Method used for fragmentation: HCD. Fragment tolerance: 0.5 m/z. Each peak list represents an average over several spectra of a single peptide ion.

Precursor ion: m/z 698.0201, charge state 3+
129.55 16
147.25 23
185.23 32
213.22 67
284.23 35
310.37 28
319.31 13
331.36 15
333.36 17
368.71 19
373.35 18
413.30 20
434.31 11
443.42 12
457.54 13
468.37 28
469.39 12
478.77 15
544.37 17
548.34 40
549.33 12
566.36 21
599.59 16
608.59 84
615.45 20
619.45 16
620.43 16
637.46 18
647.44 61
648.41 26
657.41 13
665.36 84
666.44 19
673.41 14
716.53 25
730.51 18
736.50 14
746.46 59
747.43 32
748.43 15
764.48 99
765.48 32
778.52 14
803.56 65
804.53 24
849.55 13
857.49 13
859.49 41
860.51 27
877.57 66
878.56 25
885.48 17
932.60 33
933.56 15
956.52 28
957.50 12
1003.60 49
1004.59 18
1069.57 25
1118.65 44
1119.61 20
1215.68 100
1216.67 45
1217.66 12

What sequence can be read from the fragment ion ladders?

The neutral mass is 2091.038 Da for the 3+ precursor at m/z 698.0201.

Beginning at water plus a proton (19.018), read the y ions from the C-terminus:
y1 147.25: +128.23 = K/Q
y3 331.36: +184.11 = a gap, perhaps A + L/I, or P + S
y4 468.37: +137.01 = H
y5 615.45: +147.08 = F
y6 716.53: +101.08 = T
y7 803.56: +87.03 = S
y8 932.60: +129.04 = E
y9 1003.60: +71.00 = A
y10 1118.65: +115.05 = D
y11 1215.68: +97.03 = P
The gap from the last y ion to the whole peptide (MH+) is 876.37, which corresponds to an unresolved gap

b ions read from the N-terminal end; the starting point is a proton (1.007):
b? 566.36: +565.35 = an unresolved gap
b? 665.36: +99.00 = V
b? 764.48: +99.12 = V
b? 877.57: +113.09 = L/I

Combined: (565.35 Da)VVLPDAESTFH(184.11 Da)(K/Q). These steps give only the mass of each gap. Any L could be I.

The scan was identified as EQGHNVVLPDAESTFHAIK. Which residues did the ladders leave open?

565.35 Da is EQGHN, whose residues add up to 565.224.
184.11 Da is AI, whose residues add up to 184.121.
Its calculated mass is 2091.039 Da, and the precursor gives 2091.038.

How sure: high
Marked peaks: y11 = 1215.68 | b7 = 764.48 | b6 = 665.36 | y11^2+ = 608.59 | b8 = 877.57 | y7 = 803.56 | b7-H2O = 746.46 | y9 = 1003.60 | y11 13C = 1216.67 | y10 = 1118.65 | b8-H2O = 859.49 | y8 = 932.60 | b7 13C = 765.48 | b7-H2O 13C = 747.43 | y4 = 468.37 | y6 = 716.53 | b8 13C = 878.56 | y7 13C = 804.53 | y1 = 147.25 | b5 = 566.36 | y10 13C = 1119.61 | y5 = 615.45 | b6 13C = 666.44 | b14-H2O^2+ = 730.51 | y9 13C = 1004.59 | b6^2+ = 333.36 | y11-H2O^2+ = 599.59 | y3 = 331.36 | y8 13C = 933.56 | a7 = 736.50 | a8 = 849.55 | b4-H2O = 434.31